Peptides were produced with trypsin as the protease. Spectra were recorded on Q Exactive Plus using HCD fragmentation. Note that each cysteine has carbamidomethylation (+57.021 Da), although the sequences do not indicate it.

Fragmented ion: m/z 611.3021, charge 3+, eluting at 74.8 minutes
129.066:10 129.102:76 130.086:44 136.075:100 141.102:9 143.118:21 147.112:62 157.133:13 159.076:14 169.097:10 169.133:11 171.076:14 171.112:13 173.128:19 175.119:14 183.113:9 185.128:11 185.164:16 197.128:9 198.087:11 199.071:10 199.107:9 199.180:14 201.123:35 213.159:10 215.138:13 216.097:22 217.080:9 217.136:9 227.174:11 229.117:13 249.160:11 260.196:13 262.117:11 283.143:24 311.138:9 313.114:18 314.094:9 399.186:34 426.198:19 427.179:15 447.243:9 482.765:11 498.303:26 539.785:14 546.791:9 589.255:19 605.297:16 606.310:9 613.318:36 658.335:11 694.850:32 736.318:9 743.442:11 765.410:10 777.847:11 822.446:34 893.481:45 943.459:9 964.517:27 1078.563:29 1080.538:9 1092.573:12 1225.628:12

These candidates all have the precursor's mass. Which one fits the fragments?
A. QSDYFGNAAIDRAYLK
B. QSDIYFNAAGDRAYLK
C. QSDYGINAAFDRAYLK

QSDIYFNAAGDRAYLK, candidate B. Matches among the b and y ions: 4 for A, 13 for B and 4 for C.

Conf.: firm
Assigned peaks:
136.075  immonium Y
129.102  y1-H2O+
147.112  y1+
893.481  y8+
130.086  y1-NH3+
613.318  y11++
201.123  int(DI-CO)
822.446  y7+
694.850  y12++
1078.563  y10+
964.517  y9+
283.143  int(YF-CO)
216.097  b2+
426.198  b4-H2O+
589.255  b5-H2O+
313.114  b3-H2O+
605.297  precursor-H2O+++
427.179  b4-NH3+
539.785  y10++
260.196  y2+
229.117  int(DI)
1225.628  y11+
777.847  b14-H2O++
482.765  y9++
262.117  int(FN)
198.087  b2-H2O+
199.071  b2-NH3+
129.066  int(AG)
311.138  int(YF)
447.243  y8++
314.094  b3-NH3+